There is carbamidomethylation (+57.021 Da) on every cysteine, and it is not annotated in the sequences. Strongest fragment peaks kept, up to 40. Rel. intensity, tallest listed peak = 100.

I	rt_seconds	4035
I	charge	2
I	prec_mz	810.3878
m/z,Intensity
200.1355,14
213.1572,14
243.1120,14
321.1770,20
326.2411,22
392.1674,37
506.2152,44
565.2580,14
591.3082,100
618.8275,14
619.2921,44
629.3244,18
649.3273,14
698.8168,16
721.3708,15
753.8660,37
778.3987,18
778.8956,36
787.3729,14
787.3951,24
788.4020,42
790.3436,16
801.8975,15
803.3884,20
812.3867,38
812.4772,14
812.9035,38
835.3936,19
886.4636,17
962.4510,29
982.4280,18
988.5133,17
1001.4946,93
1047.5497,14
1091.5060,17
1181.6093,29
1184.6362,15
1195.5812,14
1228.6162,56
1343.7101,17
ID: M[Oxidation]MLNIDVSATAFYK, likely / MM[Oxidation]LNIDVSATAFYK, long shot
Assigned peaks (best match):
m/z 392.1674: b3
m/z 506.2152: b4
m/z 619.2921: b5
m/z 629.3244: y5
m/z 787.3951: y7
m/z 886.4636: y8
m/z 1001.4946: y9
m/z 1228.6162: y11

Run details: The sample material stems from Homo sapiens. Recorded for this sample: material: esophagogastric junction tissue. The enzyme used for digestion was trypsin. MS/MS acquired on autoflex.